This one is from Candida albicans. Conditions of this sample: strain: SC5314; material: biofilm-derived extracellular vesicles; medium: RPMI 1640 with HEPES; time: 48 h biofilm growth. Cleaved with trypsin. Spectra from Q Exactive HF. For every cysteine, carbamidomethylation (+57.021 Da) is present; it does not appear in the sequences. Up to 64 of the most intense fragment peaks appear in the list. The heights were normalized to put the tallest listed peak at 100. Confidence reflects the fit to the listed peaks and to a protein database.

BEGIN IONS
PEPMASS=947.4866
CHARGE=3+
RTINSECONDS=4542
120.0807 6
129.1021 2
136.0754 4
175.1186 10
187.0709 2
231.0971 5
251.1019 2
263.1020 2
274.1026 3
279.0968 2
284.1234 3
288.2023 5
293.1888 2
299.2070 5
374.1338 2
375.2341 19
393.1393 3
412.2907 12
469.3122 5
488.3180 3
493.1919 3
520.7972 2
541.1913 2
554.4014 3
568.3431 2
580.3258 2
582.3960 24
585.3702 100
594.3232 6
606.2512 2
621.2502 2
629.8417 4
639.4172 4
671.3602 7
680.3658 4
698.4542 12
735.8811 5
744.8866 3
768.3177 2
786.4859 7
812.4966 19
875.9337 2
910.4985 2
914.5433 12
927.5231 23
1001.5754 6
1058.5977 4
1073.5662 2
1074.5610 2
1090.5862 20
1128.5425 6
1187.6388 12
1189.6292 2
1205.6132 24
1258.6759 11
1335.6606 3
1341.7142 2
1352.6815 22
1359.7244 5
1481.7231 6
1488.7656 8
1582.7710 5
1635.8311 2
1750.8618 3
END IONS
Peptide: KGILGIGFQSGEATEFDYDNLPISLR, 0.99
PTMs: none
Calculated monoisotopic mass: 2839.4392 Da
Precursor mass error: -0.4 ppm
Explained intensity: 97%
Bond coverage: 23 of 25
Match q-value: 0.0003
Protein match: Secreted aspartic protease 5 (SAP5, P43094)
Organism: Candida albicans
Neutral mass: 2839.438 Da
Peak identities: 120.0807 = immonium F | 136.0754 = immonium Y | 175.1186 = y1 | 187.0709 = int. GE | 231.0971 = int. TE | 251.1019 = int. DY-CO | 263.1020 = int. FD | 274.1026 = int. SGE | 279.0968 = int. DY | 288.2023 = y2 | 293.1888 = y5(2+) | 299.2070 = b3 | 375.2341 = y3 | 393.1393 = int. YDN | 412.2907 = b4 | 469.3122 = b5 | 488.3180 = y4 | 493.1919 = int. TEFD | 520.7972 = b11-H2O(2+) | 541.1913 = int. FDYD | 554.4014 = a6 | 568.3431 = y5-NH3 | 582.3960 = b6 | 585.3702 = y5 | 594.3232 = b12(2+) | 629.8417 = b13(2+) | 639.4172 = b7 | 671.3602 = b14-H2O(2+) | 680.3658 = b14(2+) | 698.4542 = y6 | 735.8811 = b15-H2O(2+) | 744.8866 = b15(2+) | 786.4859 = b8 | 812.4966 = y7 | 875.9337 = b17(2+) | 910.4985 = y8-NH3 | 914.5433 = b9 | 927.5231 = y8 | 1001.5754 = b10 | 1058.5977 = b11 | 1073.5662 = y9-NH3 | 1074.5610 = y9-NH3+i | 1090.5862 = y9 | 1128.5425 = b21(2+) | 1187.6388 = b12 | 1205.6132 = y10 | 1258.6759 = b13 | 1335.6606 = y11-NH3 | 1341.7142 = b14-H2O | 1352.6815 = y11 | 1359.7244 = b14 | 1481.7231 = y12 | 1488.7656 = b15 | 1582.7710 = y13 | 1635.8311 = b16 | 1750.8618 = b17